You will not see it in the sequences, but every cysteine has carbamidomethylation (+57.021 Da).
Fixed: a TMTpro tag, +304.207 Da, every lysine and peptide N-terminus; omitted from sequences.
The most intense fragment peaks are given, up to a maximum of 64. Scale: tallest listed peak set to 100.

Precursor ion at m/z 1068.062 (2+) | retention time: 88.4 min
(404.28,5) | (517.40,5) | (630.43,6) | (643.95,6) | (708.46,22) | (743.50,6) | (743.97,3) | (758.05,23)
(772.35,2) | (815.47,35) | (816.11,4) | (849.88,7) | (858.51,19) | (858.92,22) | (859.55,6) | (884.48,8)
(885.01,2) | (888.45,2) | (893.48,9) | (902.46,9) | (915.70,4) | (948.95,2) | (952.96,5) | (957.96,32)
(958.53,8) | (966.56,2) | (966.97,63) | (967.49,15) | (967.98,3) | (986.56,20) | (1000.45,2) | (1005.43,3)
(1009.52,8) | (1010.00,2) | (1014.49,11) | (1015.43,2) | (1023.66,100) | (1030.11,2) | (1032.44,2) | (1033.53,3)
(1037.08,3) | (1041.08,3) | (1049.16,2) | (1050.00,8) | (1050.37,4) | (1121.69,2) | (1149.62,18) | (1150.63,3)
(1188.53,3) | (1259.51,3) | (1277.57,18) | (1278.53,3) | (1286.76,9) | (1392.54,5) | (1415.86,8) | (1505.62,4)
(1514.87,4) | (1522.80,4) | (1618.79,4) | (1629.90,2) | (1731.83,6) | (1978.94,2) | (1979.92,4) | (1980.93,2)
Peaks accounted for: 1277.57 -> y12, 1392.54 -> y13 +D, 1505.62 -> y14 +L, 1618.79 -> y15 +L, 1731.83 -> y16 +I, 404.28 -> b1 +V, 517.40 -> b2 +I, 630.43 -> b3 +L, 743.50 -> b4 +L, 858.51 -> b5 +D, 915.70 -> b6 +G, 1286.76 -> b9 +AYH, 1415.86 -> b10 +E, 708.46 -> b10(2+), 1514.87 -> b11 +V, 758.05 -> b11(2+), 1629.90 -> b12 +D, 815.47 -> b12(2+), 902.46 -> b14(2+) +SS, 966.97 -> b15(2+) +E, 1023.66 -> b16(2+) +L, 1259.51 -> y12-H2O, 893.48 -> b14-H2O(2+), 957.96 -> b15-H2O(2+), 1014.49 -> b16-H2O(2+), 958.53 -> a7, 1121.69 -> a8, 986.56 -> b7 or y9, 1149.62 -> b8 or y10, 1278.53 -> y12+i
Top candidate: VILLDGAYHEVDSSELA 99%
PTMs: only the fixed ones; Chemical formula: C89[13C]7H152N20[15N]2O32; Monoisotopic mass: 2134.1119 Da; Bond coverage: 13 of 16; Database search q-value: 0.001; Source protein: Elongation factor G (fusA, A0A291QDD4); Stretches of unproven order: A7-H9

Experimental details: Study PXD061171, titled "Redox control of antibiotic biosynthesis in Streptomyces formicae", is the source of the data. The sample was sourced from Streptomyces formicae. Conditions of this sample: material: whole-cell biomass; medium: SFM agar; time: 5 days growth. Digestion protease: trypsin. Run on Orbitrap Eclipse, fragmented with CID. Expect fragment mass errors of up to 0.5 m/z.